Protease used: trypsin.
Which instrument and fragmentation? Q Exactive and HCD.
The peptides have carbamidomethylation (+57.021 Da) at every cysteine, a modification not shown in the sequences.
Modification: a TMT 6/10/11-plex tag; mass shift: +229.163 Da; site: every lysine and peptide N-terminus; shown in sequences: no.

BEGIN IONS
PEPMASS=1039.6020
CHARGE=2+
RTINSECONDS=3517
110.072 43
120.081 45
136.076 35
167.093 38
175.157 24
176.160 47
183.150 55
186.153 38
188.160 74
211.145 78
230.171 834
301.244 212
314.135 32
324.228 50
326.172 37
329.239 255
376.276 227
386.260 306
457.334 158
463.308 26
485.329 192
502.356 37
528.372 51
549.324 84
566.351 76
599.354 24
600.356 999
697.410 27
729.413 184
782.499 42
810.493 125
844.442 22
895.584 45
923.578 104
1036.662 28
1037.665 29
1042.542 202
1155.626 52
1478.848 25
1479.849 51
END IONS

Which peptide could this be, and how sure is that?
VGVDPLIIPTDYW[+3.9949]K [highly likely, 90%]

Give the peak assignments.
136.08  Y immonium
183.15  int(PL-CO)
211.15  int(PL)
230.17  intact tag
301.24  a1
314.14  int(PTD)
324.23  int(PLI)
326.17  int(DPL)
329.24  b1
376.28  y1
386.26  b2
457.33  a3
485.33  b3
549.32  y2-NH3
566.35  y2
600.36  b4
697.41  b5
729.41  y3
782.50  a6
810.49  b6
844.44  y4
895.58  a7
923.58  b7
1036.66  b8
1037.67  b8 isotope
1042.54  y6
1155.63  y7
1478.85  y10

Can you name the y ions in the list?
y1, y2, y3, y4, y6, y7 and y10.

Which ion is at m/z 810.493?
For m/z 810.493, the assignment is b6: the first 6 residues (VGVDPL), charge 1+.